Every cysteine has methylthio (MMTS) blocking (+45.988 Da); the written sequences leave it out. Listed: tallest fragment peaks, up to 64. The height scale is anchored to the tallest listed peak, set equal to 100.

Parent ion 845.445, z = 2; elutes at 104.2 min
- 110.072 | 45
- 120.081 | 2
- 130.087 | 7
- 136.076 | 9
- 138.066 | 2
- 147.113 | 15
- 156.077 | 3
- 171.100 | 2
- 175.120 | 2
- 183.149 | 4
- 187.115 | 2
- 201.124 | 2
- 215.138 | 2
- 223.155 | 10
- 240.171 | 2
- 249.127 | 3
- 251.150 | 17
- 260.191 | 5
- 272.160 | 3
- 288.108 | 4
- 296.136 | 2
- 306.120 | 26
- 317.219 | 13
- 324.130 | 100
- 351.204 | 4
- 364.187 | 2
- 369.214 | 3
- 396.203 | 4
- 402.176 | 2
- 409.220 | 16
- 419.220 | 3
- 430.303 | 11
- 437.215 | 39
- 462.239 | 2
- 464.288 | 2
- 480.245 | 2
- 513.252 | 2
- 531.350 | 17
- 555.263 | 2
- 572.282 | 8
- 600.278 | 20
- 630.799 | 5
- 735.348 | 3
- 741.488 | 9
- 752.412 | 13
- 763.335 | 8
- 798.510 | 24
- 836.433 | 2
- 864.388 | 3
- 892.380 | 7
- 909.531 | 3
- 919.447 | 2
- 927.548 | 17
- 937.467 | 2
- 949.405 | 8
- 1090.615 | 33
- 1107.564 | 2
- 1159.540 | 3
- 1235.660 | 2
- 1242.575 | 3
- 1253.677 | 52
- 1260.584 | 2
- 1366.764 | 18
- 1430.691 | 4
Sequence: GEHLYYEGPITLGIK
Posterior probability: 99%
Could also be: none found
Calculated monoisotopic mass: 1688.8774 Da; Observed mass: 1688.875 Da
What each peak is:
Imm-H 110.072
y1-NH3 130.087
Imm-Y 136.076
y1 147.113
int. IT 215.138
int. HL-CO 223.155
int. HL 251.150
int. TLG 272.160
a3 296.136
b3-H2O 306.120
y3 317.219
b3 324.130
int. GPIT 369.214
a4 409.220
y4 430.303
b4 437.215
y5 531.350
a5 572.282
b5 600.278
b11++ 630.799
a6 735.348
y7 741.488
y13++ 752.412
b6 763.335
y8 798.510
precursor-H2O++ 836.433
a7 864.388
b7 892.380
y9 927.548
b8 949.405
y10 1090.615
b10 1159.540
y11-H2O 1235.660
b11-H2O 1242.575
y11 1253.677
b11 1260.584
y12 1366.764
b13 1430.691

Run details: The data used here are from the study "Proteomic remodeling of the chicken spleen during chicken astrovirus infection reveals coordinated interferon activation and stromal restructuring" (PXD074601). The sample is from Gallus gallus. The sample: strain: specific-pathogen-free White Leghorn; material: spleen; time: 4 days post-infection. Proteins were subjected to digestion with trypsin. The instrument was Q Exactive.